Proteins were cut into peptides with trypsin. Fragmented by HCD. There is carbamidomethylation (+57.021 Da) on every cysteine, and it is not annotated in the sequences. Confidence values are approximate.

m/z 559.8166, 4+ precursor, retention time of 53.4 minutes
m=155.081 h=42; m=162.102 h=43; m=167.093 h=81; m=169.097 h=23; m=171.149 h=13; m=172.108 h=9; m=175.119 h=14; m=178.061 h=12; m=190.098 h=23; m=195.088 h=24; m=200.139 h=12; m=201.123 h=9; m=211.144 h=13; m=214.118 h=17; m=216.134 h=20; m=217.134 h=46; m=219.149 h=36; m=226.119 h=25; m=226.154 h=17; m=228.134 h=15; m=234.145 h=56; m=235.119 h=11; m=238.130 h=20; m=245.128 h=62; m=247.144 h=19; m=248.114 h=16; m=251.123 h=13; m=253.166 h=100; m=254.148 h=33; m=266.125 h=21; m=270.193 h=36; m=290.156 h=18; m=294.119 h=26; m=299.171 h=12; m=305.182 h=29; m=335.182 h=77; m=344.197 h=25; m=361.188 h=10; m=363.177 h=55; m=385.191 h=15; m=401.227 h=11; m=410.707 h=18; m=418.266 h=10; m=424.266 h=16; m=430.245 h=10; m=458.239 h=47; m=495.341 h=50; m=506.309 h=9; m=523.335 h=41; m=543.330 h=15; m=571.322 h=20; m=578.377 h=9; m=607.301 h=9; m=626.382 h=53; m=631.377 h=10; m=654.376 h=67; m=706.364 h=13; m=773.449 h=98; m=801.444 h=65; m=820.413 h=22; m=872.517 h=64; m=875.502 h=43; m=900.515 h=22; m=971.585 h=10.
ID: LRPGVMFVVPAGHPFVNIASK (almost certain)
Modifications: none | Error: +1.0 ppm | Cleavages seen: 11 of 20 | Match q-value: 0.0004 | Residues the ladder does not order: L1-R2, P3-G4, V9-H13, P14-F15, V16-N17, S20-K21
Annotated peaks:
m=155.081 h=42 [unassigned]; m=162.102 h=43 [unassigned]; m=167.093 h=81 [unassigned]; m=169.097 h=23 [unassigned]; m=171.149 h=13 [unassigned]; m=172.108 h=9 [unassigned]; m=175.119 h=14 [b_3-18^2]; m=178.061 h=12 [unassigned]; m=190.098 h=23 [unassigned]; m=195.088 h=24 [unassigned]; m=200.139 h=12 [unassigned]; m=201.123 h=9 [y_4-17^2]; m=211.144 h=13 [unassigned]; m=214.118 h=17 [unassigned]; m=216.134 h=20 [y_2-18]; m=217.134 h=46 [unassigned]; m=219.149 h=36 [unassigned]; m=226.119 h=25 [internal PAG]; m=226.154 h=17 [unassigned]; m=228.134 h=15 [unassigned]; m=234.145 h=56 [y_2]; m=235.119 h=11 [unassigned]; m=238.130 h=20 [unassigned]; m=245.128 h=62 [unassigned]; m=247.144 h=19 [unassigned]; m=248.114 h=16 [unassigned]; m=251.123 h=13 [unassigned]; m=253.166 h=100 [b_2-17]; m=254.148 h=33 [internal PGV]; m=266.125 h=21 [internal AGH]; m=270.193 h=36 [b_2]; m=290.156 h=18 [unassigned]; m=294.119 h=26 [unassigned]; m=299.171 h=12 [internal NIA]; m=305.182 h=29 [y_3]; m=335.182 h=77 [unassigned]; m=344.197 h=25 [internal PFV]; m=361.188 h=10 [internal FVN]; m=363.177 h=55 [internal PAGH]; m=385.191 h=15 [internal PGVM]; m=401.227 h=11 [b_7^2]; m=410.707 h=18 [unassigned]; m=418.266 h=10 [y_4]; m=424.266 h=16 [b_4]; m=430.245 h=10 [unassigned]; m=458.239 h=47 [internal PFVN]; m=495.341 h=50 [a_5]; m=506.309 h=9 [b_5-17]; m=523.335 h=41 [b_5]; m=543.330 h=15 [unassigned]; m=571.322 h=20 [internal PFVNI]; m=578.377 h=9 [unassigned]; m=607.301 h=9 [internal PAGHPF]; m=626.382 h=53 [a_6]; m=631.377 h=10 [y_6]; m=654.376 h=67 [b_6]; m=706.364 h=13 [unassigned]; m=773.449 h=98 [a_7]; m=801.444 h=65 [b_7]; m=820.413 h=22 [unassigned]; m=872.517 h=64 [a_8]; m=875.502 h=43 [y_8]; m=900.515 h=22 [b_8]; m=971.585 h=10 [unassigned].